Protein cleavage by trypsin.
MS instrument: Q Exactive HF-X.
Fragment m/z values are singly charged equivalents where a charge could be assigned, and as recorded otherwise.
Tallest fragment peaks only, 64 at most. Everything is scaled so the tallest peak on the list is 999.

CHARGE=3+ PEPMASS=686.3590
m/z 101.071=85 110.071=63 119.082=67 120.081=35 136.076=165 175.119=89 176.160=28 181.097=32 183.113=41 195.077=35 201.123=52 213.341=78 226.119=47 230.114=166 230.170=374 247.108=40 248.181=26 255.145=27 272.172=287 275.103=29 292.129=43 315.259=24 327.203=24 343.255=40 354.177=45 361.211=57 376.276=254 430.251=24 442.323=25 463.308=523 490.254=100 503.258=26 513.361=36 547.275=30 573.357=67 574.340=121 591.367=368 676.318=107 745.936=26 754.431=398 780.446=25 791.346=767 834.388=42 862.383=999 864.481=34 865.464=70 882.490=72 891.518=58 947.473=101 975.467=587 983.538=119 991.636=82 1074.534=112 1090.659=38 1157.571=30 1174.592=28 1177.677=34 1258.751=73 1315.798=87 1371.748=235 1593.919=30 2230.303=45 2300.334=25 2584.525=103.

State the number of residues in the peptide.
It has 14 residues.

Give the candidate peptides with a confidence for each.
* (+229.16)-MEGEDALVTQYQSK(+229.16) (near certain)

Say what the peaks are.
862.383: b6, 791.346: b5, 975.467: b7, 463.308: y2, 754.431: y4, 230.170: cleaved tag, 591.367: y3, 376.276: y1, 230.114: internal-TQ, 136.076: imm(Y), 574.340: y3-NH3, 983.538: y6, 1074.534: b8, 676.318: b4, 947.473: a7, 490.254: b2, 101.071: imm(Q), 882.490: y5, 865.464: y5-NH3, 573.357: y3-H2O, 361.211: b1, 201.123: internal-VT, 292.129: internal-QY, 834.388: a6, 183.113: internal-VT-H2O, 1177.677: y8-H2O, 864.481: y5-H2O, 547.275: b3, 1157.571: b9-H2O

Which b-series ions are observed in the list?
b1, b2, b3, b4, b5, b6, b7 and b8.

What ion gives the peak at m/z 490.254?
The peak at m/z 490.254 is b2: the first 2 residues (ME), charge 1+.